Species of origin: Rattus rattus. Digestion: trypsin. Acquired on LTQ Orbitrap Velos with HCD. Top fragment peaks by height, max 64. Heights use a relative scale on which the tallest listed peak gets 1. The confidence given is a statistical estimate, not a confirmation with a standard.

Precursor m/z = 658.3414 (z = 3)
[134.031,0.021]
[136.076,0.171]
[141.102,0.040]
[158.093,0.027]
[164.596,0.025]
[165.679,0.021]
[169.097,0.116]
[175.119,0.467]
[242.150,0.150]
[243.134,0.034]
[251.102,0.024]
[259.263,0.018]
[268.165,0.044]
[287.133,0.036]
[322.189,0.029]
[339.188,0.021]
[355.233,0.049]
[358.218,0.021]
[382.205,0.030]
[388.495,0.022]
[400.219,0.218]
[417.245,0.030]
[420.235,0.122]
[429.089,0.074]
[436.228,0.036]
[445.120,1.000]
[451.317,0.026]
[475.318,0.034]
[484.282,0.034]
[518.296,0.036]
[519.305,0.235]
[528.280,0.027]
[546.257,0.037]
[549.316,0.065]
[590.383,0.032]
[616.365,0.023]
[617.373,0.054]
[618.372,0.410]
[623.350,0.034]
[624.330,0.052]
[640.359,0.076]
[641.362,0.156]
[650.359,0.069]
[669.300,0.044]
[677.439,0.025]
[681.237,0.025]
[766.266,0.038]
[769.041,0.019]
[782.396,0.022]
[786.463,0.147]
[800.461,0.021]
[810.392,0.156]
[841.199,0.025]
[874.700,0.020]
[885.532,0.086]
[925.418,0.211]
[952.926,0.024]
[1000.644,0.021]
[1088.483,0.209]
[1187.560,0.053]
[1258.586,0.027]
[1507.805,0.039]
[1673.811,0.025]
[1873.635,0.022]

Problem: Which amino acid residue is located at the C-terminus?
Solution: That is arginine (R).

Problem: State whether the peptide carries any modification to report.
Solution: Yep: an iTRAQ 8-plex tag on the N-terminus and carbamidomethylation on C9.

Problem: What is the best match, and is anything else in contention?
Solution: [iTRAQ8plex]-DVVPAVYDC[Carbamidomethyl]TLNFR
Conf.: 99%

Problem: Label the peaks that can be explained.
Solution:
| m/z | ion |
|---|---|
| 136.076 | imm. Y |
| 141.102 | PA-CO internal |
| 158.093 | y1-NH3 |
| 169.097 | PA internal |
| 175.119 | y1 |
| 268.165 | VPA internal |
| 322.189 | y2 |
| 420.235 | b1 |
| 436.228 | y3 |
| 519.305 | b2 |
| 546.257 | PAVYD internal |
| 549.316 | y4 |
| 590.383 | a3 |
| 618.372 | b3 |
| 650.359 | y5 |
| 786.463 | b5 |
| 810.392 | y6 |
| 885.532 | b6 |
| 925.418 | y7 |
| 1088.483 | y8 |
| 1187.560 | y9 |
| 1258.586 | y10 |

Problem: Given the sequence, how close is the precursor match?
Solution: The error is -0.4 ppm relative to the theoretical m/z of 658.3416.

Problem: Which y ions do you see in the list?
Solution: y1, y2, y3, y4, y5, y6, y7, y8, y9 and y10.

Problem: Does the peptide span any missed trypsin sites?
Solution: No.

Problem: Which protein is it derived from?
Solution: 1-acyl-sn-glycerol-3-phosphate acyltransferase delta (Agpat4, Q924S1, Rattus norvegicus), residues 220 to 233.